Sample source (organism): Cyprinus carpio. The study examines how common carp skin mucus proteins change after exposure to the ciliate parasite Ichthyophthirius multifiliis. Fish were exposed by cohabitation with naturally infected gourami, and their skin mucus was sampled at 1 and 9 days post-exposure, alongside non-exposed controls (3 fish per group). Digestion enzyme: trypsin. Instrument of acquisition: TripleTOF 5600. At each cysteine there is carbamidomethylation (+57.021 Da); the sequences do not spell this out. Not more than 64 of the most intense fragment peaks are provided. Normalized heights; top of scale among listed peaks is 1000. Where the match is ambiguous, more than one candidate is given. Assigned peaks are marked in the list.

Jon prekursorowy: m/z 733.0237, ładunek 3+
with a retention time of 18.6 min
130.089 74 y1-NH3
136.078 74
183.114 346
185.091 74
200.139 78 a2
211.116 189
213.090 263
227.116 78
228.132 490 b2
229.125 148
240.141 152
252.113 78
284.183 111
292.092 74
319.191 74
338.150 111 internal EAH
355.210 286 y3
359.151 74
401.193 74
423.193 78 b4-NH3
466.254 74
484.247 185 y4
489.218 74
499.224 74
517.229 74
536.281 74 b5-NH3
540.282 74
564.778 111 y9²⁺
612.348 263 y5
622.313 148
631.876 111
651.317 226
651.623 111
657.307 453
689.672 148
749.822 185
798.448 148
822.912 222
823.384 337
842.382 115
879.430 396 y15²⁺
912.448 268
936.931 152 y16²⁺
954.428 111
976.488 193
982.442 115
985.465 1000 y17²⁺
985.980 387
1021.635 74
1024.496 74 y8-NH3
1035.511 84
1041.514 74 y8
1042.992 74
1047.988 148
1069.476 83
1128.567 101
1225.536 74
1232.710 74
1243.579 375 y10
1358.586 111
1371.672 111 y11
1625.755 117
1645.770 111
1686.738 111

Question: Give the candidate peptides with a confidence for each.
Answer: LNPDIGTDKDSENWKEAHK
Reliability: confident, 99%
Other candidates: n/a

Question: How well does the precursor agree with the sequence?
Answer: Calc. m/z 733.0222, error +2.1 ppm.

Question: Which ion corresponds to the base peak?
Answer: m/z 985.465 is assigned as y17²⁺, that is, the last 17 residues (PDIGTDKDSENWKEAHK), charge 2+.

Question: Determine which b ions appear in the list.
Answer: b2.